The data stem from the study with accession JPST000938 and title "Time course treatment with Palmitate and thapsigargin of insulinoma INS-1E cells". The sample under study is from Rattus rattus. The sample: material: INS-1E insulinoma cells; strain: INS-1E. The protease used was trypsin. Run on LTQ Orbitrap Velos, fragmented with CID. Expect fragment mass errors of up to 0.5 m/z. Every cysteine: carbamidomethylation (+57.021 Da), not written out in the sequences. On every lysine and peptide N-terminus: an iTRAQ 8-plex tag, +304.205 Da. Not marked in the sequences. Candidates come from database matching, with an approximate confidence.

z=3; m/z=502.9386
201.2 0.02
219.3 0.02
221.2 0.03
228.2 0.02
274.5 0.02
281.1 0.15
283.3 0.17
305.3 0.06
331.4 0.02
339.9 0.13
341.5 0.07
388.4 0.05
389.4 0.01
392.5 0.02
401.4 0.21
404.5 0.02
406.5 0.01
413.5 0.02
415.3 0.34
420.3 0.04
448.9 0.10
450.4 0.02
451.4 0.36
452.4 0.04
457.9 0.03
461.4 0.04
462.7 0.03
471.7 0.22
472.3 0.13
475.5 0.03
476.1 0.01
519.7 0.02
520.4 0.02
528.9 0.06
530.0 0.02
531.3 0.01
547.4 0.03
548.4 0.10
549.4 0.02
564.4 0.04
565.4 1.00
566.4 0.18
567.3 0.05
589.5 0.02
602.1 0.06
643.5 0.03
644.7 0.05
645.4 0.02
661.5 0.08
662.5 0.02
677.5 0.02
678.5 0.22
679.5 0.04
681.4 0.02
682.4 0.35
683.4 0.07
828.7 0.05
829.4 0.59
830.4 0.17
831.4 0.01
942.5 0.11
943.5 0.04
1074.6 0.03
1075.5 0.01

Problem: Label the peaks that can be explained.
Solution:
mz,ion
565.4,y2
829.4,b4
451.4,y1
682.4,b3
415.3,b4^2+
471.7,b5^2+
678.5,y3
566.4,y2 isotope
283.3,y2^2+
830.4,b4 isotope
339.9,y3^2+
942.5,b5
548.4,y2-NH3
661.5,y3-NH3
683.4,b3 isotope
528.9,b6^2+
452.4,y1 isotope
679.5,y3 isotope
943.5,b5 isotope
420.3,b1
413.5,y4^2+
662.5,y3-NH3 isotope

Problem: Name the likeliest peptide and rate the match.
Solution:
1) DM(+15.99)DFLNK (0.99)

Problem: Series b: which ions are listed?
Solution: b1, b3, b4, b5 and b6.

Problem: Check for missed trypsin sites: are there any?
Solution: No site was missed.